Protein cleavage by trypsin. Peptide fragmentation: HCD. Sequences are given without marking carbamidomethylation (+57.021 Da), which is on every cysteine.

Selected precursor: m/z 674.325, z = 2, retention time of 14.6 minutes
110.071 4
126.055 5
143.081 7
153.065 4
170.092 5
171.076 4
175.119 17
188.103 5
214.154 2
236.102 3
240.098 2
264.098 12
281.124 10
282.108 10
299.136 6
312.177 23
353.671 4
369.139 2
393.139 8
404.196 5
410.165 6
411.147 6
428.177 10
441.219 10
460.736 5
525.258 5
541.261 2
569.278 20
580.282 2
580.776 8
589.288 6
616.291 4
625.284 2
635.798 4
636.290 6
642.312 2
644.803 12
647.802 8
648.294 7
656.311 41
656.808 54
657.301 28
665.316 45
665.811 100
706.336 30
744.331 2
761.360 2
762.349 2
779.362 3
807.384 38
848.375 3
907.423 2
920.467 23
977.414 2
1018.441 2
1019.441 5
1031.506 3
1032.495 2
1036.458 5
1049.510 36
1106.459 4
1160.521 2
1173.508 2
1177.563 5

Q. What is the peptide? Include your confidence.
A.
- (ac)-QQELTHQEHR [high]

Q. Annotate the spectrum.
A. y1 (175.12), y2 (312.18), y3 (441.22), y4 (569.28), y5 (706.34), y5^2 (353.67), y6 (807.38), y6^2 (404.20), y7 (920.47), y7^2 (460.74), y8 (1049.51), y8^2 (525.26), y9 (1177.56), y9^2 (589.29), b1 (171.08), b2 (299.14), b3 (428.18), b4 (541.26), b5 (642.31), b6 (779.36), b7 (907.42), b8 (1036.46), y8-18 (1031.51), y9-18^2 (580.28), y9-17^2 (580.78), b2-18 (281.12), b2-17 (282.11), b3-18 (410.17), b3-17 (411.15), b5-17 (625.28), b6-18 (761.36), b8-17 (1019.44), a1 (143.08), precursor-18^2 (665.32), precursor-17^2 (665.81), imm H (110.07)

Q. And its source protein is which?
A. Vinculin (VCL, P18206), residues 179 to 188.

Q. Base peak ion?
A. m/z 665.811 is due to precursor-17^2, that is, the whole peptide after loss of ammonia.

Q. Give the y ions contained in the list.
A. y1, y2, y3, y4, y5, y6, y7, y8 and y9.